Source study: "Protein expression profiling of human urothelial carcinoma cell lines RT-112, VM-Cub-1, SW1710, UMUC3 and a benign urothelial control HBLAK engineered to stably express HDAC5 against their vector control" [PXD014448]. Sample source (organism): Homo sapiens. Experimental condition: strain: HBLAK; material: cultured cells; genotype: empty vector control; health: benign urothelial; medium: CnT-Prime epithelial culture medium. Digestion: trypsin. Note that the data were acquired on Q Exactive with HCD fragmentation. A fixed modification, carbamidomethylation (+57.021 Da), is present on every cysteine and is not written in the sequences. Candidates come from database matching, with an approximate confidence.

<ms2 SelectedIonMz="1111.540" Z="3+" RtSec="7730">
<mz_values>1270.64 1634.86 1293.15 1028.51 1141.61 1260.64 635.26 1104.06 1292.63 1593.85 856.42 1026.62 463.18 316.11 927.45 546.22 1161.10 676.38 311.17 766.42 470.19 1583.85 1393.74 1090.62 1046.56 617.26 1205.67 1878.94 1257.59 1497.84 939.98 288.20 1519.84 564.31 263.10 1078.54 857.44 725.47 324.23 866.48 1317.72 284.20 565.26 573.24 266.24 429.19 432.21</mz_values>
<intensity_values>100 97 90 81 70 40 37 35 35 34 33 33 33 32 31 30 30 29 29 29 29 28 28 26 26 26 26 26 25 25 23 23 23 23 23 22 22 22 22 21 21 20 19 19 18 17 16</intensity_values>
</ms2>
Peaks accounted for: [(288.20, "y2"), (316.11, "int(DEA)"), (429.19, "int(DEAI)"), (463.18, "int(AFDE)"), (546.22, "b5-H2O"), (617.26, "b6-H2O"), (635.26, "b6"), (676.38, "y5"), (725.47, "y6-CH4SO"), (1026.62, "y9-CH4SO"), (1028.51, "y17++"), (1090.62, "y9"), (1205.67, "y10"), (1257.59, "y21++"), (1293.15, "y22++"), (1583.85, "y13"), (1878.94, "y16-CH4SO")]
ID: TAFDEAIAELDTLN[+0.9840]EDSYKDSTLIM[+15.9949]QLLR (65%); or TAFDEAIAELDTLNEDSYKDSTLIM[+15.9949]QLLR isolated at M+1 (5%); or something else (30%)
Neutral mass: 3331.598 Da